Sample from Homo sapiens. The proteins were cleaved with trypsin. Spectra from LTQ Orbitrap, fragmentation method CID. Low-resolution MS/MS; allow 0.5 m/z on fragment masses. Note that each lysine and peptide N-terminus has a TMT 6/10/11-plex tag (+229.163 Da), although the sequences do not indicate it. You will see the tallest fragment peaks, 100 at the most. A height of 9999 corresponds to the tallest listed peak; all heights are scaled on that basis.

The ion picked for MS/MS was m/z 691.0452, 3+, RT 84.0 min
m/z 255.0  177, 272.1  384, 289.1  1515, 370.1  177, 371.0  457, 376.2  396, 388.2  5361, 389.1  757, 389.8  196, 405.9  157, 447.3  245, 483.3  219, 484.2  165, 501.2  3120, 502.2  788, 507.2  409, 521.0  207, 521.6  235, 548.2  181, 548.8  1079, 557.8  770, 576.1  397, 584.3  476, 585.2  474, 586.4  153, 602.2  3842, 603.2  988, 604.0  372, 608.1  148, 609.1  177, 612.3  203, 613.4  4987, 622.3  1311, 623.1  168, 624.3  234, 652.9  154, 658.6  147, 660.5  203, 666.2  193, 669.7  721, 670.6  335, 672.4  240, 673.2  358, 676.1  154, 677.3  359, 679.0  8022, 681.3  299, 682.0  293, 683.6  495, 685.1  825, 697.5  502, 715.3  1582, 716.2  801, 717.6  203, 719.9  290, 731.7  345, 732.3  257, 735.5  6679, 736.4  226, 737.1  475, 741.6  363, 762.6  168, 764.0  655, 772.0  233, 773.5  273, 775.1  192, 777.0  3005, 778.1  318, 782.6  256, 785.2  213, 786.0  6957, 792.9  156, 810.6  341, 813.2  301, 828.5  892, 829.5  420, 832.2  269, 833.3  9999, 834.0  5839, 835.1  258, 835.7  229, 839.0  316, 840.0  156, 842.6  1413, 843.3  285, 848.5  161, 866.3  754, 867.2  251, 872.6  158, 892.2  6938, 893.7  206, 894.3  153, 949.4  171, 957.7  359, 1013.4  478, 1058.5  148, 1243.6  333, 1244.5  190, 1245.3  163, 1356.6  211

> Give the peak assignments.
289.1 = y2 | 388.2 = y3 | 501.2 = y4 | 602.2 = y5 | 715.3 = y6 | 828.5 = y7 | 1058.5 = y9 | 624.3 = b4 | 866.3 = b6 | 1013.4 = b7 | 557.8 = b8(2+) | 1243.6 = b9 | 622.3 = b9(2+) | 1356.6 = b10 | 679.0 = b10(2+) | 735.5 = b11(2+) | 786.0 = b12(2+) | 842.6 = b13(2+) | 892.2 = b14(2+) | 584.3 = y5-H2O | 548.8 = b8-H2O(2+) | 613.4 = b9-H2O(2+) | 777.0 = b12-H2O(2+) | 833.3 = b13-H2O(2+) | 685.1 = parent-H2O(3+) | 389.1 = y3 iso1 | 502.2 = y4 iso1 | 716.2 = y6 iso1 | 829.5 = y7 iso1 | 867.2 = b6 iso1 | 1244.5 = b9 iso1

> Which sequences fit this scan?
YGSSLEFTELLTLVNR (prob. 99%)

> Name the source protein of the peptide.
Caspase-6 (CASP6, P55212), residues 239 to 254.

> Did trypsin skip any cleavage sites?
None present.

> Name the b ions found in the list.
b4, b6, b7, b8, b9, b10, b11, b12, b13 and b14.

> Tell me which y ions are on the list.
y2, y3, y4, y5, y6, y7 and y9.